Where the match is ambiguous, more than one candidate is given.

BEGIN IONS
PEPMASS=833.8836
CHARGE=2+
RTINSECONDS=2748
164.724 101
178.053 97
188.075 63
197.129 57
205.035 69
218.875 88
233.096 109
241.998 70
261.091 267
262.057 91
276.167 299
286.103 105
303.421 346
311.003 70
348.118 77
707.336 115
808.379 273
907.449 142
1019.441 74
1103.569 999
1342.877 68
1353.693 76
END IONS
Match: MESSEPVVTSQTDTR
Match probability: 99%
Elemental formula: C66H111N19O29S; Precursor mass error: +0.6 ppm; Explained intensity: 62%; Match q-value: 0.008; Precursor neutral mass: 1665.753 Da; Specificity: one end was not made by the enzyme; Order not shown by the fragments: M1-E2, S3-E5, P6-V7, S10-D13, T14-R15
Labelled peaks: 197.13: int PV, 233.10: a2, 261.09: b2, 276.17: y2, 707.34: y6, 808.38: y7, 907.45: y8, 1103.57: y10

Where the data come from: Sample organism: Drosophila virilis. The protein sample was treated with trypsin for digestion. Fragmentation: HCD; instrument: Q Exactive HF.